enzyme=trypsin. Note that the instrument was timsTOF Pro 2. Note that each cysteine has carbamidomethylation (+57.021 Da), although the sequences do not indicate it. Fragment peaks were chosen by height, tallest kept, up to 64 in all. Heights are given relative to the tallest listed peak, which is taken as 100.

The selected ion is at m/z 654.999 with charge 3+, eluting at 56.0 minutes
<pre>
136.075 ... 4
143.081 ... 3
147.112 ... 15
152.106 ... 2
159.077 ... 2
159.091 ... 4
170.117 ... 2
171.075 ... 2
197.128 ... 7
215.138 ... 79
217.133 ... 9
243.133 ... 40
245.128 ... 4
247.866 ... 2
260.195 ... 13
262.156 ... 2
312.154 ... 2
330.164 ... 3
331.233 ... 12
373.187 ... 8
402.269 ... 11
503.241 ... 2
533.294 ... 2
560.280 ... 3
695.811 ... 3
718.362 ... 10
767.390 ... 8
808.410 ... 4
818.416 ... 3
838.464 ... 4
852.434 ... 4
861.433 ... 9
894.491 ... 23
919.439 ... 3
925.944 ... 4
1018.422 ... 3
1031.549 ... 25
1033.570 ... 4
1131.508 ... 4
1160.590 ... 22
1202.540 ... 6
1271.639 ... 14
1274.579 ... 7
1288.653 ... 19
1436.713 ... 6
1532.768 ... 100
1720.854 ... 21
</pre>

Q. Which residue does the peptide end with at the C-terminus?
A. K, that is, lysine.

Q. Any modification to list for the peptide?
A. No, there is none to report.

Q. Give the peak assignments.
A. 147.112 y1, 260.195 y2, 331.233 y3, 402.269 y4, 894.491 y8, 1031.549 y9, 1160.590 y10, 1288.653 y11, 718.362 y12++, 1532.768 y13, 1720.854 y15, 243.133 b2, 330.164 b3, 808.410 y14-H2O++, 312.154 b3-H2O, 215.138 a2, 143.081 int(AA), 217.133 int(PF-CO), 245.128 int(PF), 373.187 int(PFQ), 136.075 immonium Y

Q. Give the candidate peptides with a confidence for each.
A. LESTPFQEHSEYLAALK [0.99]

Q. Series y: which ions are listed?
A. y1, y2, y3, y4, y8, y9, y10, y11, y12, y13 and y15.

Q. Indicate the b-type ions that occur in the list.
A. b2 and b3.